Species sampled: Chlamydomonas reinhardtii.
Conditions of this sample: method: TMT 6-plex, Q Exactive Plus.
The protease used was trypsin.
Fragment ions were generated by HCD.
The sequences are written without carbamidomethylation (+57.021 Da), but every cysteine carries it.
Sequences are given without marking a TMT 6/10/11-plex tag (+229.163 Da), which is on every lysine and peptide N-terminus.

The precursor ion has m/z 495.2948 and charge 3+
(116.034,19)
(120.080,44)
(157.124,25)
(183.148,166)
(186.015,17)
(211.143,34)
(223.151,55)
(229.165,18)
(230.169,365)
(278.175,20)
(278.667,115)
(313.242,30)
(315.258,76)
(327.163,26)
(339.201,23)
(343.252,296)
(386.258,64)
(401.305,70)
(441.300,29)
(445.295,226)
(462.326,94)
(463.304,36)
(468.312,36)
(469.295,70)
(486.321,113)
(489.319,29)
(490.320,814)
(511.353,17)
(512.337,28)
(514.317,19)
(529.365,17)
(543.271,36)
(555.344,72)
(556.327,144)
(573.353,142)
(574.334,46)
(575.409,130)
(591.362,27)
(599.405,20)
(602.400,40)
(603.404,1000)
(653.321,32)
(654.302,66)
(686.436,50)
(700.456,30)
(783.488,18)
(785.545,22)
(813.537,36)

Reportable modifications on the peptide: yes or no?
Yes. Modification(s): phosphorylation on S8.

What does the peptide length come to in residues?
Peptide length = 8 residues.

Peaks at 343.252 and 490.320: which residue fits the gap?
The residue matching the gap of 147.068 is phenylalanine (F), residue mass 147.068.

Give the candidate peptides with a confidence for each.
1. LFLPIQKS(ph) [very high, 99%]

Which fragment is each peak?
{"186.015": "y1 +S(ph)", "543.271": "y2 +K", "343.252": "b1 +L", "490.320": "b2 +F", "603.404": "b3 +L", "700.456": "b4 +P", "813.537": "b5 +I", "445.295": "y2-H3PO4", "223.151": "y2-H3PO4^2", "573.353": "y3-H3PO4", "653.321": "y3-H2O", "654.302": "y3-NH3", "327.163": "y3-H2O^2", "686.436": "y4-H3PO4", "783.488": "y5-H3PO4", "315.258": "a1", "462.326": "a2", "575.409": "a3", "785.545": "a5", "183.148": "internal LP-CO", "211.143": "internal LP", "339.201": "internal PIQ", "486.321": "internal QK", "599.405": "internal IQK", "120.080": "immonium F", "230.169": "whole tag"}

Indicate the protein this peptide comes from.
Cilia- and flagella-associated protein 20 (CFAP20, A8IU92), residues 183 to 190.